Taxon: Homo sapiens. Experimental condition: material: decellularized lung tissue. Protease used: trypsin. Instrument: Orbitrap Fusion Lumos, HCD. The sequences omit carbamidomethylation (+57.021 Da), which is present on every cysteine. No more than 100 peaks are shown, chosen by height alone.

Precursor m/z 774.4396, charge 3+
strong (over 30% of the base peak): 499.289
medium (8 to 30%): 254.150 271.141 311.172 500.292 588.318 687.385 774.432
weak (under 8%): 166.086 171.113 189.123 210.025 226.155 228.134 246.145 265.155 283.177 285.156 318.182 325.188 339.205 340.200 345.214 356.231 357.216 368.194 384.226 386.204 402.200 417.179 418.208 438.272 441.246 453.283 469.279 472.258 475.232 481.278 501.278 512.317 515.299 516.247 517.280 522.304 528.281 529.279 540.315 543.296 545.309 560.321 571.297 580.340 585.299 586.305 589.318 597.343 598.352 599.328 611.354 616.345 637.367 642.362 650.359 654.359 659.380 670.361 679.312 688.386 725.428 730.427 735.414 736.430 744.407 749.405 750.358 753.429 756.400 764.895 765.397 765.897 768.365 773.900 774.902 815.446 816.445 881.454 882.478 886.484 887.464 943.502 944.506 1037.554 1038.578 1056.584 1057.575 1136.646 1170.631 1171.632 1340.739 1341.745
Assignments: y2-H2O (171.11) | y2 (189.12) | y3-H2O (228.13) | y3 (246.15) | internal GVP (254.15) | b3 (271.14) | internal GLGG (285.16) | internal GVPG (311.17) | internal FGL (318.18) | y4 (345.21) | internal PGVGG (368.19) | b4 (418.21) | b5 (475.23) | y6 (499.29) | y6 iso1 (500.29) | a6 (560.32) | b6-NH3 (571.30) | b6 (588.32) | b6 iso1 (589.32) | y7 (598.35) | b7-NH3 (670.36) | b7 (687.39) | b7 iso1 (688.39) | b8 (744.41) | b9 (815.45) | b9 iso1 (816.45) | b10 (886.48) | b11 (943.50) | b11 iso1 (944.51) | b12 (1056.58) | b14 (1170.63) | b14 iso1 (1171.63) | b16 (1340.74) | b16 iso1 (1341.75)
Top hit: AAQFGLVGAAGLGGLGVGGLGVPGVGGL
Posterior probability: 99%
Mods: none
Molecular formula: C105H173N29O30
Theoretical neutral mass: 2320.2903 Da
Mass error: +2.9 ppm
Cleavages seen: 17 of 27
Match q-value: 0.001
From protein: Elastin (ELN, P15502)
Protein positions: 698-725
Taxon: Homo sapiens
Residues the ladder does not order: A1-Q3, L15-G16, V17-G21, P23-G24, G27-L28